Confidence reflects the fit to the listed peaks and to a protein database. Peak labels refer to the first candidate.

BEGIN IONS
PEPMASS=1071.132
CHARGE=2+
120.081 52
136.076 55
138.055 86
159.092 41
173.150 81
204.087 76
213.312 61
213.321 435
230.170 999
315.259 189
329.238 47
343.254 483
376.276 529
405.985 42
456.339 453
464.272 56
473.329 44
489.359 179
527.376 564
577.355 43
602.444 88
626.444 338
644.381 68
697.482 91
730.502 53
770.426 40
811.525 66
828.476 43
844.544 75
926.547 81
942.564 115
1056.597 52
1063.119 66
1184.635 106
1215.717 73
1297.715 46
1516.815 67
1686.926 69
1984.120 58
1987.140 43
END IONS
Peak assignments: 376.276 -> y1 +K(tmt), 489.359 -> y2 +L, 602.444 -> y3 +L, 730.502 -> y4 +Q, 844.544 -> y5 +N, 1215.717 -> y8 +EEL, 343.254 -> b1 +(tmt)-L, 456.339 -> b2 +L, 527.376 -> b3 +A, 626.444 -> b4 +V, 697.482 -> b5 +A, 811.525 -> b6 +N, 926.547 -> b7 +D, 1184.635 -> b9 +EE, 1297.715 -> b10 +L, 315.259 -> a1, 230.170 -> whole tag
Shortlist: {"(tmt)-LLAVANDEELNQLLK(tmt)": 0.99}
Mods: a TMT 6/10/11-plex tag on the N-terminus and a TMT 6/10/11-plex tag on K15
Formula: C90[13C]8H167N21[15N]2O29
Calculated monoisotopic mass: 2140.2509 Da
Share of listed intensity explained: 72%
Backbone bonds with an ion: 13 of 14
Observed mass: 2140.249 Da
Specificity: one end was not made by the enzyme

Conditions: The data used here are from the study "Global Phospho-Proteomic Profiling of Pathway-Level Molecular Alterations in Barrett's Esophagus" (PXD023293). Sample from Homo sapiens. Sample conditions: material: esophageal biopsy; multiplexed: Barrett's esophagus, paired adjacent normal and non-Barrett's control biopsies. The protein sample was treated with trypsin for digestion. The experiment used Q Exactive HF-X as its mass spectrometer. Where isotope peaks gave a fragment's charge, it was converted to its singly charged m/z.